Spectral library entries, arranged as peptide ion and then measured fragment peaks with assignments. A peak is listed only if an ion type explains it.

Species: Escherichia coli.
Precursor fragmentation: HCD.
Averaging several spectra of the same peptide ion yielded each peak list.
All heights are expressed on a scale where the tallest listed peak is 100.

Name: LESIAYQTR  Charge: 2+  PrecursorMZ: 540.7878
Mz=136.076; abundance=20; label=imm. Y,
Mz=158.092; abundance=7; label=y1-NH3,
Mz=173.129; abundance=20; label=int(SI-CO),
Mz=175.119; abundance=27; label=y1,
Mz=185.129; abundance=4; label=int(IA),
Mz=201.123; abundance=10; label=int(SI),
Mz=215.139; abundance=67; label=a2,
Mz=243.134; abundance=39; label=b2,
Mz=254.150; abundance=9; label=int(SIA-H2O),
Mz=259.139; abundance=5; label=y2-NH3,
Mz=272.160; abundance=9; label=int(SIA),
Mz=276.166; abundance=6; label=y2,
Mz=312.155; abundance=20; label=b3-H2O,
Mz=330.166; abundance=14; label=b3,
Mz=387.198; abundance=5; label=y3-NH3,
Mz=404.225; abundance=9; label=y3,
Mz=567.289; abundance=32; label=y4,
Mz=638.326; abundance=75; label=y5,
Mz=751.410; abundance=18; label=y6,
Mz=838.442; abundance=100; label=y7,
Mz=949.473; abundance=7; label=y8-H2O,
Mz=967.483; abundance=14; label=y8
Confidence: 99%

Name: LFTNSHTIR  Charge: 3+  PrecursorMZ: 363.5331
Mz=86.098; abundance=100; label=imm. L/I,
Mz=87.056; abundance=3; label=imm. N,
Mz=110.072; abundance=26; label=imm. H,
Mz=112.088; abundance=3; label=imm. R-NH3,
Mz=120.082; abundance=62; label=imm. F,
Mz=175.120; abundance=19; label=y1,
Mz=216.098; abundance=4; label=int(TN),
Mz=221.130; abundance=8; label=int(FT-CO),
Mz=231.114; abundance=3; label=int(FT-H2O),
Mz=233.166; abundance=14; label=a2,
Mz=249.125; abundance=4; label=int(FT),
Mz=263.660; abundance=4; label=y4^2,
Mz=288.205; abundance=4; label=y2,
Mz=298.171; abundance=4; label=y5-H2O^2,
Mz=307.177; abundance=7; label=y5^2,
Mz=355.685; abundance=3; label=y6-NH3^2,
Mz=389.252; abundance=11; label=y3,
Mz=405.716; abundance=7; label=y7-H2O^2,
Mz=406.210; abundance=6; label=y7-NH3^2,
Mz=414.722; abundance=12; label=y7^2,
Mz=479.253; abundance=3; label=y8-H2O^2,
Mz=488.256; abundance=5; label=y8^2,
Mz=526.312; abundance=9; label=y4,
Mz=613.345; abundance=14; label=y5,
Mz=727.388; abundance=13; label=y6,
Mz=828.437; abundance=4; label=y7
Confidence: 99%

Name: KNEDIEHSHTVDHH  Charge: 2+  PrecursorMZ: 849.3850
Mz=156.077; abundance=100; label=y1,
Mz=226.119; abundance=4; label=b2-NH3,
Mz=243.145; abundance=4; label=b2,
Mz=244.093; abundance=4; label=int(NE),
Mz=253.093; abundance=6; label=int(DH),
Mz=275.125; abundance=47; label=y2-H2O,
Mz=293.136; abundance=27; label=y2,
Mz=354.177; abundance=4; label=b3-H2O,
Mz=359.120; abundance=6; label=int(NED),
Mz=372.188; abundance=5; label=b3,
Mz=408.163; abundance=10; label=y3,
Mz=469.204; abundance=3; label=b4-H2O,
Mz=470.188; abundance=4; label=b4-NH3,
Mz=487.215; abundance=15; label=b4,
Mz=507.231; abundance=5; label=y4,
Mz=572.305; abundance=4; label=a5,
Mz=590.268; abundance=6; label=y5-H2O,
Mz=600.299; abundance=6; label=b5,
Mz=608.279; abundance=10; label=y5,
Mz=703.321; abundance=7; label=b12^2,
Mz=728.318; abundance=4; label=y12^2,
Mz=729.341; abundance=7; label=b6,
Mz=745.338; abundance=9; label=y6,
Mz=762.845; abundance=6; label=b13-H2O^2,
Mz=771.851; abundance=21; label=b13^2,
Mz=776.332; abundance=4; label=y13-H2O^2,
Mz=785.338; abundance=9; label=y13^2,
Mz=814.359; abundance=9; label=y7-H2O,
Mz=832.369; abundance=19; label=y7,
Mz=838.406; abundance=5; label=a7,
Mz=840.380; abundance=34; label=prec-H2O^2,
Mz=866.401; abundance=13; label=b7,
Mz=951.419; abundance=4; label=y8-H2O,
Mz=953.433; abundance=8; label=b8,
Mz=969.429; abundance=14; label=y8,
Mz=1080.463; abundance=5; label=y9-H2O,
Mz=1090.492; abundance=7; label=b9,
Mz=1098.472; abundance=10; label=y9,
Mz=1191.540; abundance=5; label=b10,
Mz=1211.557; abundance=7; label=y10,
Mz=1272.596; abundance=4; label=b11-H2O,
Mz=1290.610; abundance=8; label=b11,
Mz=1326.584; abundance=5; label=y11,
Mz=1387.626; abundance=7; label=b12-H2O,
Mz=1405.635; abundance=31; label=b12,
Mz=1455.625; abundance=4; label=y12,
Mz=1514.700; abundance=4; label=a13,
Mz=1524.685; abundance=5; label=b13-H2O,
Mz=1542.696; abundance=17; label=b13
Confidence: 99%